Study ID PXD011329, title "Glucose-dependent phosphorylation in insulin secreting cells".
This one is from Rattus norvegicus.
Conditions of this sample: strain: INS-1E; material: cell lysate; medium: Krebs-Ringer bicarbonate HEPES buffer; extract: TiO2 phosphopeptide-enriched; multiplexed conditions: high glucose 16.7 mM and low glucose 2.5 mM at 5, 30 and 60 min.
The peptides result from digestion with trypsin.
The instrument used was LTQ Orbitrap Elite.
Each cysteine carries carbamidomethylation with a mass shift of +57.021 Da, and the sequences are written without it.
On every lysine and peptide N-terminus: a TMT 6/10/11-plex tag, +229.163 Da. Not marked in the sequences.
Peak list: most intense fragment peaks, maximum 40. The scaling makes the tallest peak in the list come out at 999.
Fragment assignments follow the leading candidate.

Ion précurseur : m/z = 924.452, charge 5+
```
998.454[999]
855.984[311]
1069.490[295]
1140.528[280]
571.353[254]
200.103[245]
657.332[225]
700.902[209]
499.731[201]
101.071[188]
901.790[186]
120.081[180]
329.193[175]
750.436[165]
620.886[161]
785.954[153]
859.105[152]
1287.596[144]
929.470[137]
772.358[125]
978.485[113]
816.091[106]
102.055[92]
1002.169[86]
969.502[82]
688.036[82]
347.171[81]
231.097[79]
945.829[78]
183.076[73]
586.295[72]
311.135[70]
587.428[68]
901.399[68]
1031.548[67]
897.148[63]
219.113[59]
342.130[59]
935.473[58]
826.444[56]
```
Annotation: 101.071 [imm(Q)], 102.055 [imm(E)], 120.081 [imm(F)], 200.103 [internal AQ], 219.113 [internal FA], 231.097 [internal TE], 329.193 [y3], 342.130 [internal PED], 347.171 [internal AQF], 499.731 [y10²⁺], 571.353 [b6²⁺], 586.295 [y6], 587.428 [b1], 620.886 [b7²⁺], 657.332 [y7], 688.036 [b14³⁺], 700.902 [b8²⁺], 750.436 [b9²⁺], 772.358 [y8], 785.954 [b10²⁺], 816.091 [b18³⁺], 855.984 [b12-H3PO4²⁺], 859.105 [b19³⁺], 901.399 [y9], 901.790 [b20³⁺], 935.473 [b21³⁺], 978.485 [b22³⁺], 998.454 [y10], 1002.169 [b23³⁺], 1031.548 [b14²⁺], 1069.490 [y11], 1140.528 [y12], 1287.596 [y13]
Peptide matches:
* KPTLQDVCVAAS(+79.97)PRPGTEEQTEAQAQFAAPEDAGAEGPR - very likely
Modifications: phosphorylation on S12 | Theoretical neutral mass: 4617.2212 Da | Bond coverage: 22 of 38 | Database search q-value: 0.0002 | Organism: Rattus norvegicus | Neutral mass: 4617.224 Da